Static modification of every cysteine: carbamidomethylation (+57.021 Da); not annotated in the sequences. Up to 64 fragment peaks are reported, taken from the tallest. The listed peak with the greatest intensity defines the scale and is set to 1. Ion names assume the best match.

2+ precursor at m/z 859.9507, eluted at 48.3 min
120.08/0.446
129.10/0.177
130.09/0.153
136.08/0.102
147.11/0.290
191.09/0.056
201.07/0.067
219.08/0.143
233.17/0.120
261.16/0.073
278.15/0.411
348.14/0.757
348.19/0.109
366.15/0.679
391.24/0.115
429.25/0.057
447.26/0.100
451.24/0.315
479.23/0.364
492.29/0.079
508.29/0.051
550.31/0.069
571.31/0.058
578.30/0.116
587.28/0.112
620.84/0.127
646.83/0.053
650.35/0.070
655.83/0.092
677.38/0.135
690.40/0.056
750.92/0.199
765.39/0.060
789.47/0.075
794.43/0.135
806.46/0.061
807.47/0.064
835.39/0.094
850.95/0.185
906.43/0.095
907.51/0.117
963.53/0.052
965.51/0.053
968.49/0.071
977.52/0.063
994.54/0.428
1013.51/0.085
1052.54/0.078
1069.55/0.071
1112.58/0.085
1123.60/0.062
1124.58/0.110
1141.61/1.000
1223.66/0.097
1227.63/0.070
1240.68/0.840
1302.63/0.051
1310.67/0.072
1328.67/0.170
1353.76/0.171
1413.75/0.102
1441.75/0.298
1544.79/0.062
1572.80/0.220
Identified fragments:
| m/z | ion |
|---|---|
| 147.11 | y1 |
| 278.15 | y2 |
| 391.24 | y3 |
| 492.29 | y4 |
| 650.35 | y6 |
| 806.46 | y7 |
| 907.51 | y8 |
| 994.54 | y9 |
| 1141.61 | y10 |
| 571.31 | y10++ |
| 1240.68 | y11 |
| 620.84 | y11++ |
| 1353.76 | y12 |
| 677.38 | y12++ |
| 750.92 | y13++ |
| 794.43 | y14++ |
| 219.08 | b2 |
| 366.15 | b3 |
| 479.23 | b4 |
| 578.30 | b5 |
| 1069.55 | b9 |
| 1227.63 | b11 |
| 1328.67 | b12 |
| 1441.75 | b13 |
| 1572.80 | b14 |
| 129.10 | y1-H2O |
| 130.09 | y1-NH3 |
| 977.52 | y9-NH3 |
| 1123.60 | y10-H2O |
| 1124.58 | y10-NH3 |
| 201.07 | b2-H2O |
| 348.14 | b3-H2O |
| 1310.67 | b12-H2O |
| 655.83 | b12-H2O++ |
| 191.09 | a2 |
| 451.24 | a4 |
| 550.31 | a5 |
| 1413.75 | a13 |
| 850.95 | p-H2O++ |
| 233.17 | FI-CO internal |
| 261.16 | FI internal |
| 348.19 | SFI internal |
| 447.26 | SFIV internal |
| 120.08 | F immonium |
Matches: {"MSFIVFSTRGTTLMK": "confident"}
PTMs: none | Formula: C77H127N19O21S2 | Calculated monoisotopic mass: 1717.8895 Da | Bond coverage: 13 of 14 | Source protein: Anthrax toxin receptor 1 (ANTXR1, Q9H6X2) | Position in protein: 80-94

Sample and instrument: Species: Homo sapiens. The enzyme used for digestion was trypsin. Peptides were fragmented with HCD.